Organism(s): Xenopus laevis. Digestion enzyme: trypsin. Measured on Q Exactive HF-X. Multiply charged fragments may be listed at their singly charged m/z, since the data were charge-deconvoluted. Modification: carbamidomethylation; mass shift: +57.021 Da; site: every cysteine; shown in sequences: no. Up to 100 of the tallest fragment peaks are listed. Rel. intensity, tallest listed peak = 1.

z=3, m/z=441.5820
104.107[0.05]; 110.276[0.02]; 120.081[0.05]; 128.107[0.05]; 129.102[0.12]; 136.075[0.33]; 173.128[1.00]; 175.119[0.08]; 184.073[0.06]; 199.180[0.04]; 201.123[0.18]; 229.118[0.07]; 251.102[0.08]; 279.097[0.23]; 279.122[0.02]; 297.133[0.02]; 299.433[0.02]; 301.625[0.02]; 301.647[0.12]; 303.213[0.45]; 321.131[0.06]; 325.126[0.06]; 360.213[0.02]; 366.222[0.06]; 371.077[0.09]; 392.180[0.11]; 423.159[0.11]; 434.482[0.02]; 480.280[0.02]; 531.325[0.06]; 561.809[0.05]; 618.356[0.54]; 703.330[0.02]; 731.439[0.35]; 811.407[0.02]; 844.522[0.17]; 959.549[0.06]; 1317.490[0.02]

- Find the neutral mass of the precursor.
  Neutral mass: 1321.724 Da; formula: (m/z − 1.00728) × 3.

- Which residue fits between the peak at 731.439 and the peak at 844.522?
  A residue mass of 113.084, that of leucine or isoleucine (L/I), matches the observed gap of 113.083.

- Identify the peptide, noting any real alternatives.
  SLYDLLSLDKR 99%

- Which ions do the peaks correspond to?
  [(136.075, "imm(Y)"), (173.128, "a2"), (175.119, "y1"), (201.123, "b2"), (229.118, "DL internal"), (251.102, "YD-CO internal"), (279.097, "YD internal"), (303.213, "y2"), (366.222, "y6^2"), (392.180, "LYD internal"), (480.280, "y8^2"), (531.325, "y4"), (561.809, "y9^2"), (618.356, "y5"), (731.439, "y6"), (844.522, "y7"), (959.549, "y8")]

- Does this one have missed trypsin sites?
  1 missed, following K10.

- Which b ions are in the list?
  b2.